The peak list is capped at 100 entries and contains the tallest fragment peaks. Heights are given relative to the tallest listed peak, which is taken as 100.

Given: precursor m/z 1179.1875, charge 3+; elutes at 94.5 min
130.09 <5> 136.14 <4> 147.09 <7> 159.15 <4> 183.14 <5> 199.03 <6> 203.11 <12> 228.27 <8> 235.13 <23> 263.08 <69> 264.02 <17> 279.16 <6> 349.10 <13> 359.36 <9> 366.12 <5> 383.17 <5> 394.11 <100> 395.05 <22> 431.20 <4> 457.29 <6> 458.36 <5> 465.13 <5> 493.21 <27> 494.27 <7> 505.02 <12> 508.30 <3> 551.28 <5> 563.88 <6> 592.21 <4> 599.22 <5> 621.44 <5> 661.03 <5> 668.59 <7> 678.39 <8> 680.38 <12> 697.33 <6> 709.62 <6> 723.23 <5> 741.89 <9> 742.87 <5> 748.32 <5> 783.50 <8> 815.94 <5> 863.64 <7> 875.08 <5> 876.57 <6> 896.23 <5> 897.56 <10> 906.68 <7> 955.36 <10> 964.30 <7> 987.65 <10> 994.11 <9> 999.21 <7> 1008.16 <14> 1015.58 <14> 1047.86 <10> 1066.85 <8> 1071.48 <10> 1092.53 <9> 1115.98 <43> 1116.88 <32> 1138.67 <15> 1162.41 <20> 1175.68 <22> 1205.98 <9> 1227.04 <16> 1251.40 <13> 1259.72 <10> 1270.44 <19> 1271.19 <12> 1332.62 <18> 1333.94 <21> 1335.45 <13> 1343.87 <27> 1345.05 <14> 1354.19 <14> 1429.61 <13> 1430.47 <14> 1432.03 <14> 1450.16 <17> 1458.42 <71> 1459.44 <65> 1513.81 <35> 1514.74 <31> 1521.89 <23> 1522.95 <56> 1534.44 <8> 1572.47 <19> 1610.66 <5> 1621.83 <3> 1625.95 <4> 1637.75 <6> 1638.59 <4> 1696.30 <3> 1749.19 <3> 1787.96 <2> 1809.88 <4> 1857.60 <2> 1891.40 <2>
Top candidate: DFMVQGGDFSEGNGRGGESIYGGFFEDESFAVK
Certainty: 99%
Chemical formula: C156H219N39O54S | Theoretical neutral mass: 3534.5310 Da | Precursor mass error: +2.7 ppm | Matched intensity: 39% | Bond coverage: 18 of 32 | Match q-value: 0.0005 | Residues the ladder does not order: D1-F2, G7-D8, F9-S10, N13-G14, R15-S19, G22-F24, F25-D27, S29-F30, A31-V32
Fragment ions: 394.11 -> b3, 1458.42 -> y28 2+, 263.08 -> b2, 1343.87 -> y25 2+, 493.21 -> b4, 235.13 -> a2, 395.05 -> b3 isotope, 1162.41 -> y22 2+, 1270.44 -> b12, 1332.62 -> y12, 1227.04 -> y23 2+, 1429.61 -> y27 2+, 680.38 -> y6, 955.36 -> b19-H2O 2+, 1047.86 -> y19 2+, 1071.48 -> y9, 678.39 -> b6, 964.30 -> b19 2+, 147.09 -> y1, 494.27 -> b4 isotope, 551.28 -> y5, 748.32 -> y13 2+, 366.12 -> a3, 1610.66 -> b30 2+, 130.09 -> y1-NH3, 136.14 -> immonium Y, 159.15 -> y3 2+

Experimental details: The sample was taken from Mus musculus. Conditions of this sample: strain: Swiss; material: brain synaptic membrane fraction; time: postnatal day 15; extract: immunoprecipitation, on-bead tryptic digest. The protease used was trypsin. Acquisition: HCD on Orbitrap Fusion Lumos. Fragment m/z values are accurate only to about 0.5.